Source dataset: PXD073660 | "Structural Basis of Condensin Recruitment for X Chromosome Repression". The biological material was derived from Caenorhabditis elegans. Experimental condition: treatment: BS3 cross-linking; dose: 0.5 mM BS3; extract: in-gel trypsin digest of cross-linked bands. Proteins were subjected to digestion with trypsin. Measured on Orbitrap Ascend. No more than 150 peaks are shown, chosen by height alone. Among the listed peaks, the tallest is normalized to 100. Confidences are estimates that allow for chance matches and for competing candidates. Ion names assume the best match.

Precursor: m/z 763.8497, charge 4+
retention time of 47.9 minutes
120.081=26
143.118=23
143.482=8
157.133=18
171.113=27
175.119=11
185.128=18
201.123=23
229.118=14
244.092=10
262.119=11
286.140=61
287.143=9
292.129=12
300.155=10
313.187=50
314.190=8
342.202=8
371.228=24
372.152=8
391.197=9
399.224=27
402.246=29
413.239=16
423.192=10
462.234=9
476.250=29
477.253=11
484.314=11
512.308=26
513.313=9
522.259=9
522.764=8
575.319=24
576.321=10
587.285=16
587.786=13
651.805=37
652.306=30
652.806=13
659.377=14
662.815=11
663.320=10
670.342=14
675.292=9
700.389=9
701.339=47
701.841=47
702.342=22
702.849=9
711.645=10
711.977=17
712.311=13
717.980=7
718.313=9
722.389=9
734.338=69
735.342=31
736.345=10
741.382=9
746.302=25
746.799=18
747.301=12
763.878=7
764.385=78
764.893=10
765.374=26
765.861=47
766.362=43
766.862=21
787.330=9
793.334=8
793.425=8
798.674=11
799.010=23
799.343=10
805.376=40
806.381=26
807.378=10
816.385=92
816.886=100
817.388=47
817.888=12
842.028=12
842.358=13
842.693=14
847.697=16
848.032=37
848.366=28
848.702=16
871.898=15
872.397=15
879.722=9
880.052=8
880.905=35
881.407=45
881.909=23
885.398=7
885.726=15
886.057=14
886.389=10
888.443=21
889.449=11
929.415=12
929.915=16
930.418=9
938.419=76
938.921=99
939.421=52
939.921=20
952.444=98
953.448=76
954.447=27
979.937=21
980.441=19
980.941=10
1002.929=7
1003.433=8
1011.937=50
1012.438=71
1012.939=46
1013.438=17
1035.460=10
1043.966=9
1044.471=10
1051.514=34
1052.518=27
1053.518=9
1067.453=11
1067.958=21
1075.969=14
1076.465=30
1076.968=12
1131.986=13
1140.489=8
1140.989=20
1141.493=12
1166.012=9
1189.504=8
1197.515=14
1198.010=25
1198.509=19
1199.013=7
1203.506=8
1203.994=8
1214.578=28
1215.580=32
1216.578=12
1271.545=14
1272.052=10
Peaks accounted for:
120.081	immonium F
143.118	a2
171.113	b2
175.119	y1
286.140	b3
287.143	b3 iso1
300.155	ADI internal
342.202	DIL internal
371.228	a4
372.152	NEQ internal
399.224	b4
402.246	y3
413.239	ADIL internal
484.314	a5
512.308	b5
513.313	b5 iso1
587.285	y9 2+
587.786	y9 2+ iso1
651.805	y10 2+
652.306	y10 2+ iso1
652.806	y10 2+ iso2
659.377	b6
701.339	y11 2+
701.841	y11 2+ iso1
702.342	y11 2+ iso2
702.849	y11 2+ iso3
765.861	y12 2+
766.362	y12 2+ iso1
766.862	y12 2+ iso2
798.674	y19 3+
799.010	y19 3+ iso1
799.343	y19 3+ iso2
816.385	y13 2+
816.886	y13 2+ iso1
817.388	y13 2+ iso2
817.888	y13 2+ iso3
847.697	y20 3+
848.032	y20 3+ iso1
848.366	y20 3+ iso2
848.702	y20 3+ iso3
871.898	y14-H2O 2+
872.397	y14-H2O 2+ iso1
880.905	y14 2+
881.407	y14 2+ iso1
881.909	y14 2+ iso2
885.398	y21 3+
885.726	y21 3+ iso1
886.057	y21 3+ iso2
886.389	y21 3+ iso3
929.415	y15-H2O 2+
929.915	y15-NH3 2+
930.418	y15-NH3 2+ iso1
938.419	y15 2+
938.921	y15 2+ iso1
939.421	y15 2+ iso2
939.921	y15 2+ iso3
979.937	y16-CH4SO 2+
980.441	y16-CH4SO 2+ iso1
980.941	y16-CH4SO 2+ iso2
1002.929	y16-H2O 2+
1003.433	y16-H2O 2+ iso1
1011.937	y16 2+
1012.438	y16 2+ iso1
1012.939	y16 2+ iso2
1013.438	y16 2+ iso3
1043.966	y17-CH4SO 2+
1044.471	y17-CH4SO 2+ iso1
1067.453	y17-NH3 2+
1067.958	y17-NH3 2+ iso1
1075.969	y17 2+
1076.465	y17 2+ iso1
1076.968	y17 2+ iso2
1140.489	y18 2+
1140.989	y18 2+ iso1
1141.493	y18 2+ iso2
1197.515	y19 2+
1198.010	y19 2+ iso1
1198.509	y19 2+ iso2
1199.013	y19 2+ iso3
Ranked matches: {"VADILFNEQM(+15.99)DETEVEERNEQDVQR": 0.99}
Formula: C125H198N36O51S; Intensity explained: 60%; Backbone bonds with an ion: 17 of 24; Order not shown by the fragments: V1-A2, E17-D22, V23-Q24